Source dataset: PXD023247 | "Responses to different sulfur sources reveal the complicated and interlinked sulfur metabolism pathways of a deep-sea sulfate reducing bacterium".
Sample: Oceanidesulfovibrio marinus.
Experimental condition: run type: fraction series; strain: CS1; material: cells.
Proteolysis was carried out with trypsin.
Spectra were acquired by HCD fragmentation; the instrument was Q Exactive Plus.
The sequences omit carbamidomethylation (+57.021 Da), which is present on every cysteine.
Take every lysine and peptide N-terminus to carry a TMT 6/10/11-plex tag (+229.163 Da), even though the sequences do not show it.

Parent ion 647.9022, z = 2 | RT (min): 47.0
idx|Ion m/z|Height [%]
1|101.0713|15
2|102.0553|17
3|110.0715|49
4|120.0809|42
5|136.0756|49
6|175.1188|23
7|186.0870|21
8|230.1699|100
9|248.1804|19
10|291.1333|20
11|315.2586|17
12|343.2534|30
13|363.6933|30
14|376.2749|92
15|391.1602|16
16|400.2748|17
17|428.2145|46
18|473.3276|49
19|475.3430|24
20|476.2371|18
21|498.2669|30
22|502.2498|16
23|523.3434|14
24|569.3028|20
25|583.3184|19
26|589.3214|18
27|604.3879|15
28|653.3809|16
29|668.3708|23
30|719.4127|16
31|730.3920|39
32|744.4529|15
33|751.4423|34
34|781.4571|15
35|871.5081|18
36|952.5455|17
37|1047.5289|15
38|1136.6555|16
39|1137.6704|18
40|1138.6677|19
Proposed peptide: ICGLVFK
Conf.: 90%
Mods: only the fixed ones | Monoisotopic mass: 1293.7885 Da | Precursor mass error: +1.1 ppm | Protein match: Acetylornithine aminotransferase (argD, A0A6P1ZEB4) | Neutral mass: 1293.790 Da | Peptide ends: one end was not made by the enzyme | Stretches of unproven order: C2-V5
Marked peaks: 376.2749 (y_1 +K) | 523.3434 (y_2 +F) | 952.5455 (y_6) | 343.2534 (b_1 +I) | 315.2586 (a_1) | 120.0809 (imm. F) | 230.1699 (cleaved tag)